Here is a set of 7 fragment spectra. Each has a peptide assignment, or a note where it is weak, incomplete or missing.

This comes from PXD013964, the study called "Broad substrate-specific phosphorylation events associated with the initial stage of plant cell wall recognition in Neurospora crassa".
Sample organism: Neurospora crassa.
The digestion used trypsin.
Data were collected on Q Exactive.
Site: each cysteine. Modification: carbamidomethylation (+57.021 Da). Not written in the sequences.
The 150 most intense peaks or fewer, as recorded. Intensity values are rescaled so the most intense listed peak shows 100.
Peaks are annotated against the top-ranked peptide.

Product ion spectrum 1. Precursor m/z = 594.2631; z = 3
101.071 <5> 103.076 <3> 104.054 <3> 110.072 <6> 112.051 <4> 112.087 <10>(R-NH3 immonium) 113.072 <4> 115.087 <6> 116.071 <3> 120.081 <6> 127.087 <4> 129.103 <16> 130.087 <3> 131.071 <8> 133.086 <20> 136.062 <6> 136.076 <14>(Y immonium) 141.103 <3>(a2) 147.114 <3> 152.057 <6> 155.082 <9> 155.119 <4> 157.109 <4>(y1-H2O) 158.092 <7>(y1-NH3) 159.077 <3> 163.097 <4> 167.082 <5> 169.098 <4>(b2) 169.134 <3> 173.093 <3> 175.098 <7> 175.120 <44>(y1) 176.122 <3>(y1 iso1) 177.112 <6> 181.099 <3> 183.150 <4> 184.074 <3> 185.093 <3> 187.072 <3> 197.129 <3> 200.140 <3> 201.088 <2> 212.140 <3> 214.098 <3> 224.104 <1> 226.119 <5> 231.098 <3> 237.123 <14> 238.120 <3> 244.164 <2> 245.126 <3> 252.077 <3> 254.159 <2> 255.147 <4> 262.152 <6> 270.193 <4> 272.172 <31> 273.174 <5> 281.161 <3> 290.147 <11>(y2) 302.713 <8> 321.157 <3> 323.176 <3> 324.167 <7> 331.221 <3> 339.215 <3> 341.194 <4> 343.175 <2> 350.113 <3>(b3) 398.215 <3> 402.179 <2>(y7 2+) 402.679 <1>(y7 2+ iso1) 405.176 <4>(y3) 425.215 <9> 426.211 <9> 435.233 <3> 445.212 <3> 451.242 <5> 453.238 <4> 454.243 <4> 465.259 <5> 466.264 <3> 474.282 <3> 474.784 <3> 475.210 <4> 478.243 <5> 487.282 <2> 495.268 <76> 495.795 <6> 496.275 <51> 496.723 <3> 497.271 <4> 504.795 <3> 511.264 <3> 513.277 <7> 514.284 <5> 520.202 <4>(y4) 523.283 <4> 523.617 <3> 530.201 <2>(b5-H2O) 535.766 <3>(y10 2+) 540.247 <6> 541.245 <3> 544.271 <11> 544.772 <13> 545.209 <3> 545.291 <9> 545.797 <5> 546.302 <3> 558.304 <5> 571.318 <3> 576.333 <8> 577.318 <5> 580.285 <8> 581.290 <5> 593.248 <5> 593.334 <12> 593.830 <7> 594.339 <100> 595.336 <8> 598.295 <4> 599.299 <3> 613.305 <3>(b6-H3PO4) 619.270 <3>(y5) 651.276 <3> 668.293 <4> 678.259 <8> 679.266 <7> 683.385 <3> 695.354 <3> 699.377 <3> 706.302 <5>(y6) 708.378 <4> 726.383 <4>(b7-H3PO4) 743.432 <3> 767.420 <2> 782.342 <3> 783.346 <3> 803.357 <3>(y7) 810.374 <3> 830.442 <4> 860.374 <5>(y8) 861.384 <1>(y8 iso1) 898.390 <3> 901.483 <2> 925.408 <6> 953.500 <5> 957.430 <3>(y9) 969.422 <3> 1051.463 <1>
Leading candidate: APT[Phospho]PTYIPGPSVDDDR - 0.85 / APTPT[Phospho]YIPGPSVDDDR - 0.15

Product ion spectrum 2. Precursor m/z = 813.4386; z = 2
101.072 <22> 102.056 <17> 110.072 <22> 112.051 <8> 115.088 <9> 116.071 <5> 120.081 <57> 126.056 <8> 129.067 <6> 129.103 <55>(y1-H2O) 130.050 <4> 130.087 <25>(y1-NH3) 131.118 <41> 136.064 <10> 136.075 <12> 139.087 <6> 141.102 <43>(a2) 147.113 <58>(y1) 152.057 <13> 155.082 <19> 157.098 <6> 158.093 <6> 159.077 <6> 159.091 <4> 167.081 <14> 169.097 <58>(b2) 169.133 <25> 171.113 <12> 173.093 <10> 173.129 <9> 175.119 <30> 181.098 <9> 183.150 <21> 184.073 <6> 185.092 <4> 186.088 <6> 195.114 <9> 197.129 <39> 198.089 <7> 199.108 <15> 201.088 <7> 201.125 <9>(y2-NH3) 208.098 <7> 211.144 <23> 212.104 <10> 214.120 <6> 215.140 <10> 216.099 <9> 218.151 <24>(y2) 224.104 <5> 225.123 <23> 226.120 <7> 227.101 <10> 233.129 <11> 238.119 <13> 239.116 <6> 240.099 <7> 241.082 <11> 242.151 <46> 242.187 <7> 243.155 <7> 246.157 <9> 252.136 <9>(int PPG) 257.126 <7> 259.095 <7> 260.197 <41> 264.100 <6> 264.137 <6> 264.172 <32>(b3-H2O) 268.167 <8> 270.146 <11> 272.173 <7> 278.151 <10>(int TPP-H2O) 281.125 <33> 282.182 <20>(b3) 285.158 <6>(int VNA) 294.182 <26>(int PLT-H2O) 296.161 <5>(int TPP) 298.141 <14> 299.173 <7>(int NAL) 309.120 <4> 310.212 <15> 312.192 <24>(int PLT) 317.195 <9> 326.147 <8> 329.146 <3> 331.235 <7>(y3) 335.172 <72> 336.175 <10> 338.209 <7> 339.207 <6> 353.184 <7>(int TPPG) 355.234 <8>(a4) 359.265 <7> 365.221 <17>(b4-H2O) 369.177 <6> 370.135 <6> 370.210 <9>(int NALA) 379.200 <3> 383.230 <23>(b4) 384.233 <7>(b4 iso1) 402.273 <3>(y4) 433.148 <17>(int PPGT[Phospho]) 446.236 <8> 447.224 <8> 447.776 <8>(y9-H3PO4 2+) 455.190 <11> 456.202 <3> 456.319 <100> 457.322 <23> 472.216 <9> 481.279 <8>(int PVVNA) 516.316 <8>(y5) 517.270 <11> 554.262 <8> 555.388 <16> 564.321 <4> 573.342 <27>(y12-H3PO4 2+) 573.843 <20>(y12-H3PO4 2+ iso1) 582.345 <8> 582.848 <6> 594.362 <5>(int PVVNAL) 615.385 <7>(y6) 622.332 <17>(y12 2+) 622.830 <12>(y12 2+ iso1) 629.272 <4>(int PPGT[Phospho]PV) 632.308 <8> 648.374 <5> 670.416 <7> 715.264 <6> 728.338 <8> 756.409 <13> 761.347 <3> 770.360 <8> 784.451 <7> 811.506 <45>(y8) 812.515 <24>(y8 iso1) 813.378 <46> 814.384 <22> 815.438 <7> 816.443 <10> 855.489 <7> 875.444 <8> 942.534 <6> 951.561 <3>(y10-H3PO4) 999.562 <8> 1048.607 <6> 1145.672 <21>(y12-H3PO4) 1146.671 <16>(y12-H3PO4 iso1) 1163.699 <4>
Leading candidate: APLTPPGT[Phospho]PVVNALAK - 0.99

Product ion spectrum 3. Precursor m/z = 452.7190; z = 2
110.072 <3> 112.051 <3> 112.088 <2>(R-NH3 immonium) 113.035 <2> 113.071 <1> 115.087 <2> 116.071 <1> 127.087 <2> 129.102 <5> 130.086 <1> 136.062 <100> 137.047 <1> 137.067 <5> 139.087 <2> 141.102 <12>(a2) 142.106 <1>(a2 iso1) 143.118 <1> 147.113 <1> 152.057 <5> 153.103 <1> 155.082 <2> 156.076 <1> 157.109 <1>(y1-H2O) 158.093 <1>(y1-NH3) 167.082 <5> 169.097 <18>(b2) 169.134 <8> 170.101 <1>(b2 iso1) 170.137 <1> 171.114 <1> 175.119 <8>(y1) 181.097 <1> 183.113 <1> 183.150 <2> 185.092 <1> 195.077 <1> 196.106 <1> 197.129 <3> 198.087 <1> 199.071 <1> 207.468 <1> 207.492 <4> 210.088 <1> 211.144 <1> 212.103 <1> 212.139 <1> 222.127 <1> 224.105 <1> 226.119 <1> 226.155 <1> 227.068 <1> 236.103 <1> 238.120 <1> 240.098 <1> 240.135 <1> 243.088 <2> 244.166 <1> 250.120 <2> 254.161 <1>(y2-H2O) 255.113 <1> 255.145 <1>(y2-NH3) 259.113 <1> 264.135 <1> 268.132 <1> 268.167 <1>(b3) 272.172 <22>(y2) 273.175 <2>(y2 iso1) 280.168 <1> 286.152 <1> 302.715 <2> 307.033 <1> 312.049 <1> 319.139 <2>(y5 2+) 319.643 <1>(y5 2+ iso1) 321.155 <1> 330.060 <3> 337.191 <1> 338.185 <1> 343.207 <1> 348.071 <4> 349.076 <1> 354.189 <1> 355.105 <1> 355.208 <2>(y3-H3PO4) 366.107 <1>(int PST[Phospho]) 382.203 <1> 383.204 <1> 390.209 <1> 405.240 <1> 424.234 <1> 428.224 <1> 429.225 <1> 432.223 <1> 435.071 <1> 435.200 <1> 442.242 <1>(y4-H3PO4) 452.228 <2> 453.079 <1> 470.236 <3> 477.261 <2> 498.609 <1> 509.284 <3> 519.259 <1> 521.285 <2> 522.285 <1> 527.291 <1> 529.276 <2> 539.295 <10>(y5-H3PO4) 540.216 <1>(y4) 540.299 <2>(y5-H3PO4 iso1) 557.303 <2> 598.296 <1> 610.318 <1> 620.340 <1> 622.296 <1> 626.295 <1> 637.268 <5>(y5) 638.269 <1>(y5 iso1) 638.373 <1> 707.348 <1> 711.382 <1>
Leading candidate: APVPST[Phospho]PR - 0.85 / APVPS[Phospho]TPR - 0.10

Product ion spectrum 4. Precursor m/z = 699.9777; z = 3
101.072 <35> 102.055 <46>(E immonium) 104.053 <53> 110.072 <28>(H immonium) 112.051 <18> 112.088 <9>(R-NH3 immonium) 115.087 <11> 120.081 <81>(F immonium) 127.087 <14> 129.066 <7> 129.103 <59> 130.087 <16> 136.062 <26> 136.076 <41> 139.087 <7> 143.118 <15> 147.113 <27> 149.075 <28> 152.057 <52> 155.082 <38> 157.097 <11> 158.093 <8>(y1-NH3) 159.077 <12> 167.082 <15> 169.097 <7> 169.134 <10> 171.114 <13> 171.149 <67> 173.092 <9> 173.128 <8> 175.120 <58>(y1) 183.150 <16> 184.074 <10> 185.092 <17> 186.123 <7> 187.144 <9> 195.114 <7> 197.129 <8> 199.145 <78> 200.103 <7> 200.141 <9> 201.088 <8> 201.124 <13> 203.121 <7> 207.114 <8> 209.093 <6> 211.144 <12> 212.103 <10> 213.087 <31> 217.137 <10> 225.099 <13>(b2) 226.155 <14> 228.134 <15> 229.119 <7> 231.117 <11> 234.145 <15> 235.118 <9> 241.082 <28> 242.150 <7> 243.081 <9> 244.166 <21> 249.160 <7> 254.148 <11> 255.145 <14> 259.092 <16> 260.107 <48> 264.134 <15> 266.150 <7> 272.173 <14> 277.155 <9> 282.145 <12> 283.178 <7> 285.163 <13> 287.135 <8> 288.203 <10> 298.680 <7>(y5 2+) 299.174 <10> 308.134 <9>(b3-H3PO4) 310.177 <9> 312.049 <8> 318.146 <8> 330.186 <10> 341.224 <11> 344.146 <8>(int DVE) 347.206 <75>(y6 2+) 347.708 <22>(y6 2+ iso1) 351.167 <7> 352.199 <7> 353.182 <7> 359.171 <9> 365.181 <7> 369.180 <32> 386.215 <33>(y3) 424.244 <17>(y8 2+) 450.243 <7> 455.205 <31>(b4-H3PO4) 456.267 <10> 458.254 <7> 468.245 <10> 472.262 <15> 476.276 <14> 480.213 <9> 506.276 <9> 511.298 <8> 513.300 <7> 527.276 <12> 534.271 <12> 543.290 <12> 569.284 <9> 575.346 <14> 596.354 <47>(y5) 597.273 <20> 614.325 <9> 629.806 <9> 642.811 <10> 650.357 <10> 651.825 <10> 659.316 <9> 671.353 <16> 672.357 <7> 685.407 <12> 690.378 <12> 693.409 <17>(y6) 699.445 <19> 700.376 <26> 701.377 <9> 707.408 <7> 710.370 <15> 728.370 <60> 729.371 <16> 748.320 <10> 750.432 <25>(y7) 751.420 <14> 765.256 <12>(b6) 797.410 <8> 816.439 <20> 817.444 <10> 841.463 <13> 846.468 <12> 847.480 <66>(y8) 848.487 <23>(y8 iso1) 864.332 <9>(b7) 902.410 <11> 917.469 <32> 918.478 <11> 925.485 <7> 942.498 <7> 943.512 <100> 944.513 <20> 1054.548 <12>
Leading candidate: HST[Phospho]FPDVEEEPGPPLPNR - 0.90 / HS[Phospho]TFPDVEEEPGPPLPNR - 0.10

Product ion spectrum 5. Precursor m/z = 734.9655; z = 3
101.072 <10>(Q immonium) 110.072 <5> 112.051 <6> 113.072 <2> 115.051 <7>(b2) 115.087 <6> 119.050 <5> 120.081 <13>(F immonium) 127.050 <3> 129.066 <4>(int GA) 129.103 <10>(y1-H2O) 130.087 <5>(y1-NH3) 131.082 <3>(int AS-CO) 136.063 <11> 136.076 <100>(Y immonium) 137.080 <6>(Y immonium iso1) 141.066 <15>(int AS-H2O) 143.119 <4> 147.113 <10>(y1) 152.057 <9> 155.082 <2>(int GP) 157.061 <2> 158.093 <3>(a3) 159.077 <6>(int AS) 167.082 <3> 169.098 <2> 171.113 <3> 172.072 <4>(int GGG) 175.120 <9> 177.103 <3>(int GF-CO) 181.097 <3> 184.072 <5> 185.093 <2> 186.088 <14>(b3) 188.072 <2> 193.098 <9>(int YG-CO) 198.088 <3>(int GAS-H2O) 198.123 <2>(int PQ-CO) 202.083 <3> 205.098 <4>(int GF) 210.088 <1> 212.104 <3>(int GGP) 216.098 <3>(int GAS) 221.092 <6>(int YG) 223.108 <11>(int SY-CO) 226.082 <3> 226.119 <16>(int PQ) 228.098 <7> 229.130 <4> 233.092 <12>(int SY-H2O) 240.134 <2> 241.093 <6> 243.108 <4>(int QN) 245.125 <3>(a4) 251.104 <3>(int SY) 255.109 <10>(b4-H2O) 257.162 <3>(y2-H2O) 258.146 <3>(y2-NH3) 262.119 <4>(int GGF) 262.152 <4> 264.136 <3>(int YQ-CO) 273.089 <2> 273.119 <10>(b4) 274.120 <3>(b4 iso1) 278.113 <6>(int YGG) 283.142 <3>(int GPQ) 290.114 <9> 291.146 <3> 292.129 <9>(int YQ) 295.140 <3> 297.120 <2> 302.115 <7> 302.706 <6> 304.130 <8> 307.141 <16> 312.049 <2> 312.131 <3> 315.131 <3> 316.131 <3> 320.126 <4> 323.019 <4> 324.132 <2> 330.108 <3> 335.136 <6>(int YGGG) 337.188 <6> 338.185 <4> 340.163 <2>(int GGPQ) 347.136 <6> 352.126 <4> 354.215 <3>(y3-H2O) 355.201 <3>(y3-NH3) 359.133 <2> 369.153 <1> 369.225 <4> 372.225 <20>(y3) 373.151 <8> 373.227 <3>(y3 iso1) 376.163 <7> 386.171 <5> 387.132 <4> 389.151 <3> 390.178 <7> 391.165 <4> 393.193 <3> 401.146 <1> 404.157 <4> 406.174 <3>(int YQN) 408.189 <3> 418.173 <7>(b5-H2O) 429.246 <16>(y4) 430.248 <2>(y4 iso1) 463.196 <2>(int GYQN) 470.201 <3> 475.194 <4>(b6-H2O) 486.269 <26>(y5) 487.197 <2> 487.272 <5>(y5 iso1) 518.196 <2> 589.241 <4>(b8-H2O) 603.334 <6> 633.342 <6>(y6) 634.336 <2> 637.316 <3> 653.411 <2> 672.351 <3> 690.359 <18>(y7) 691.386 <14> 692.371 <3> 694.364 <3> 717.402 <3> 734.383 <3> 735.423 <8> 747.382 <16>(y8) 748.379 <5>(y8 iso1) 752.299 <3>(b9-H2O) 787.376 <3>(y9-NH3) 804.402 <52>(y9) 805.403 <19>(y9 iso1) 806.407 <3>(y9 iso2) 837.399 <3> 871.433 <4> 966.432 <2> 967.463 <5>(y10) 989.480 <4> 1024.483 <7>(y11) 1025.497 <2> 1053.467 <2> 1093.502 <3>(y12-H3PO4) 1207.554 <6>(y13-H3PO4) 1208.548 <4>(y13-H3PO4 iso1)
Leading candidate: GGASYGGGYQNS[Phospho]GYGGGFGGPQK - 0.95

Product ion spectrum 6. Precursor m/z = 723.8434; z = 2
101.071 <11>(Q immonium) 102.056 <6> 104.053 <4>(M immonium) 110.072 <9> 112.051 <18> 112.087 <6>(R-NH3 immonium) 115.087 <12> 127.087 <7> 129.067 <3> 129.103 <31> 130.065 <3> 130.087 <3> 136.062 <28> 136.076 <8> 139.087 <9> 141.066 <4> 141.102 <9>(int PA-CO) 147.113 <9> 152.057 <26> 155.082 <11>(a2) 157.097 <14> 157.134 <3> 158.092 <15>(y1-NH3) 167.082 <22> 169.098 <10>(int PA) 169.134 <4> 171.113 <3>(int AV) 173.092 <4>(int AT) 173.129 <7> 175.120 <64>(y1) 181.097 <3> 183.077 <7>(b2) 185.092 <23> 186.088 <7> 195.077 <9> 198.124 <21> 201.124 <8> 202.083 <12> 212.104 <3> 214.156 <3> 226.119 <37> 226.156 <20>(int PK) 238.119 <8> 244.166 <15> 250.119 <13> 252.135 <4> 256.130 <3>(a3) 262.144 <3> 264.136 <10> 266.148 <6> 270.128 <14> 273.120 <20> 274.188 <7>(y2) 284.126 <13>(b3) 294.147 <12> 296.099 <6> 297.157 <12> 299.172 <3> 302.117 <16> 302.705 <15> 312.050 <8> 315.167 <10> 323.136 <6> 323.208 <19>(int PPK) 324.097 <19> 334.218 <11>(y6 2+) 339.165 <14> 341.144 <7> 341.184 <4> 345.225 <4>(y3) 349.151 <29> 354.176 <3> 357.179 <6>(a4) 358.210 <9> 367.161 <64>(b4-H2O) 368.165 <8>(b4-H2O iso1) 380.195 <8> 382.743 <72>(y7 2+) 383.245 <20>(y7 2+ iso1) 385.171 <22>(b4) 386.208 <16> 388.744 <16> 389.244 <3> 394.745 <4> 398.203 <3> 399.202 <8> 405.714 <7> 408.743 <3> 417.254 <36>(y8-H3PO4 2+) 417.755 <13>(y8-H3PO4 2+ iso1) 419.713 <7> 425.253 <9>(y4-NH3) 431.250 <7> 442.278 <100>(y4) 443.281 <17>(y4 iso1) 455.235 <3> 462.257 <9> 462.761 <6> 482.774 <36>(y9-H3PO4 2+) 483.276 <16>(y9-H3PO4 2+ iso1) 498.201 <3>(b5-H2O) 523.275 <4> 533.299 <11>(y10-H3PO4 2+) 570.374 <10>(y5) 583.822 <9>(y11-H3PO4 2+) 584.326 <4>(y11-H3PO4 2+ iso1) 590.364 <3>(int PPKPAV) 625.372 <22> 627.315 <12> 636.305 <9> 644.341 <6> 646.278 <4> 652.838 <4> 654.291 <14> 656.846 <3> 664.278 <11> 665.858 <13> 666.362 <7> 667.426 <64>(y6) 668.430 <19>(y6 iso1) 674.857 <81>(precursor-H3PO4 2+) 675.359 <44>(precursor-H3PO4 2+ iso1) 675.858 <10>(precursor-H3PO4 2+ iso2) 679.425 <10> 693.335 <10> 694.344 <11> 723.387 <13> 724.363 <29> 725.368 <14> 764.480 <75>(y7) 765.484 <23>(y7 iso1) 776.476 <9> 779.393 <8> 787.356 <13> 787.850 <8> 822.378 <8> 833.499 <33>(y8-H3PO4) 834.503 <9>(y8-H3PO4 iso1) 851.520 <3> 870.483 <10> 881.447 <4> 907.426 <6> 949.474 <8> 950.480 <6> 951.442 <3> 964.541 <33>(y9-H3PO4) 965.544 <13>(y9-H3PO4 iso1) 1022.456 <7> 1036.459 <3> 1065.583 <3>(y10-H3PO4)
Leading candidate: [Gln->pyro-Glu]-QATTMS[Phospho]PPKPAVR - 0.99

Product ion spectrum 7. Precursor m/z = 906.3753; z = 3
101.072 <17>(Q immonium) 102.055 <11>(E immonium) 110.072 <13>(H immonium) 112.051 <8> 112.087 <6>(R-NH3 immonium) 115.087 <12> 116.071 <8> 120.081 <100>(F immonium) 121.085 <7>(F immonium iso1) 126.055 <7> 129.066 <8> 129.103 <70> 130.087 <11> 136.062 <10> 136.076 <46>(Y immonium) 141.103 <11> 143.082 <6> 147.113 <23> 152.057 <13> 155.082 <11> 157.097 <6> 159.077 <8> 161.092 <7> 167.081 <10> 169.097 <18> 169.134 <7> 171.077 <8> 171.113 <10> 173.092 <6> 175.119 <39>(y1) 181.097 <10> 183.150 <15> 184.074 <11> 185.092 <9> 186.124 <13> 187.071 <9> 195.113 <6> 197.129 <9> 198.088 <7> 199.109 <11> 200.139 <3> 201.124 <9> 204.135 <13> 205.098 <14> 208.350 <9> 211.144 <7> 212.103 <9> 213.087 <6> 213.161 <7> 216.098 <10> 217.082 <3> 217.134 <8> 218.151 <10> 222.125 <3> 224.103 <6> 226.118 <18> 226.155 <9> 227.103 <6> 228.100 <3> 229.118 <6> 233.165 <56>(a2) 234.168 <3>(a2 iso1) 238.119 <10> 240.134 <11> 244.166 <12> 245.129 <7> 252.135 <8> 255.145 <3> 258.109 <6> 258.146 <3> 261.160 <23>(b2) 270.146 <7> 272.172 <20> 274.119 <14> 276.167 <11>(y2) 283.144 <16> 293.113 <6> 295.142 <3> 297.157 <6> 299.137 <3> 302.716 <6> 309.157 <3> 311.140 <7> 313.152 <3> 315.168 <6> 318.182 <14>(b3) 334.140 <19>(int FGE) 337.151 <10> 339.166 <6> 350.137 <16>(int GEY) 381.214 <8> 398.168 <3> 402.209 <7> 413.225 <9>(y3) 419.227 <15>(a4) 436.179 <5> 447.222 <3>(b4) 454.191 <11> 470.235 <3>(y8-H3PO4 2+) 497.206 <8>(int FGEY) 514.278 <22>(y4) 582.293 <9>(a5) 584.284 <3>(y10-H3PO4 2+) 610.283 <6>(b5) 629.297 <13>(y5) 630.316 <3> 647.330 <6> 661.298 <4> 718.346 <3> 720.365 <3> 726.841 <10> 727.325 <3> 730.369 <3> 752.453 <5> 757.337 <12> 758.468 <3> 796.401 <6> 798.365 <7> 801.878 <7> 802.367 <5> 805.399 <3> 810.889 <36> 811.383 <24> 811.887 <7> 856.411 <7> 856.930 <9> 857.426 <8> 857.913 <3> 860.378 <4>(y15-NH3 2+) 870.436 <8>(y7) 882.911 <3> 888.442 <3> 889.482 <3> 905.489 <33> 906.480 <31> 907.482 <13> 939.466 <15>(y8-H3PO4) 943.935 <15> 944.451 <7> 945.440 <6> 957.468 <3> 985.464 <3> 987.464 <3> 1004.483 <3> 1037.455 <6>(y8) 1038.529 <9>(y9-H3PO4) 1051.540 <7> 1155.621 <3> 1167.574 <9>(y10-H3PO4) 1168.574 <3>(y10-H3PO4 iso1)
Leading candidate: IFGEYFGS[Phospho]PASTDEVS[Phospho]LQDTHTR - 0.50 / IFGEYFGSPAS[Phospho]TDEVS[Phospho]LQDTHTR - 0.25 / IFGEYFGSPAST[Phospho]DEVS[Phospho]LQDTHTR - 0.15 / IFGEY[Phospho]FGSPASTDEVS[Phospho]LQDTHTR - 0.05